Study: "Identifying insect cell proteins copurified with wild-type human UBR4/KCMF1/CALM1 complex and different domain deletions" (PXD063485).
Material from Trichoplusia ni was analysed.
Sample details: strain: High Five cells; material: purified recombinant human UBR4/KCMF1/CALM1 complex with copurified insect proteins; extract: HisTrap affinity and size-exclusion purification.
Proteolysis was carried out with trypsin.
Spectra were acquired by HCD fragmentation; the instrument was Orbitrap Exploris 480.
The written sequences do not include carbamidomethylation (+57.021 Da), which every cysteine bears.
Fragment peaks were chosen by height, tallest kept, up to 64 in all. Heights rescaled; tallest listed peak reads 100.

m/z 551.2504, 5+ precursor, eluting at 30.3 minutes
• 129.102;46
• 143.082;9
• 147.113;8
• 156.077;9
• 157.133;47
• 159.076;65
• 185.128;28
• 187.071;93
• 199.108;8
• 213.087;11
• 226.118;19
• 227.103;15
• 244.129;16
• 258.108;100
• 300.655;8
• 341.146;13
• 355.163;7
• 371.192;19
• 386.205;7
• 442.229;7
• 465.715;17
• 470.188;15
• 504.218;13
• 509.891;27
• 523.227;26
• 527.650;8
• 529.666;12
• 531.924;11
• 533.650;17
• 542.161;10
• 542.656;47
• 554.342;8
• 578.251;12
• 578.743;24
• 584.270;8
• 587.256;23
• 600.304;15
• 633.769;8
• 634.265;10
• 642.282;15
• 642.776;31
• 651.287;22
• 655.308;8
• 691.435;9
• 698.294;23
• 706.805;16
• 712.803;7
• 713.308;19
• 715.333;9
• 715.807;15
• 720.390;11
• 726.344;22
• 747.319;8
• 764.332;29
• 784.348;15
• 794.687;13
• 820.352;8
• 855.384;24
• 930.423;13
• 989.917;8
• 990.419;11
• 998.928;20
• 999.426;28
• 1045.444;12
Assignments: 147.113 y1, 600.304 y4, 300.655 y4++, 715.333 y5, 930.423 y7, 465.715 y7++, 1045.444 y8, 523.227 y8++, 587.256 y9++, 651.287 y10++, 715.807 y11++, 764.332 y12++, 509.891 y12+++, 998.928 y17++, 747.319 y19+++, 794.687 y21+++, 187.071 b2, 258.108 b3, 371.192 b4, 442.229 b5, 129.102 y1-H2O, 578.251 y9-H2O++, 578.743 y9-NH3++, 642.282 y10-H2O++, 642.776 y10-NH3++, 706.805 y11-H2O++, 989.917 y17-H2O++, 990.419 y17-NH3++, 159.076 a2, 143.082 internal-AA, 157.133 internal-AL-CO, 185.128 internal-AL, 199.108 internal-EP-CO, 226.118 internal-PGA, 227.103 internal-EP, 244.129 internal-DK, 341.146 internal-PGAD, 355.163 internal-PEQ, 386.205 internal-AADK, 470.188 internal-PGADE, 999.426 y17++ isotope
Peptide matches:
#1 DAALAADKPGADEPEQQDNTDCHRK (confidence 0.99)
Mods: only the fixed ones | Mass error: +0.1 ppm | Matched intensity: 74% | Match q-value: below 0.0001 | From protein: Polycomb group RING finger protein 3 (LOC113499716, A0A7E5W787) | Location: 108-132 | Observed mass: 2751.216 Da | Order not shown by the fragments: D1-A2, D7-K8, P9-E13, N19-T20, C22-R24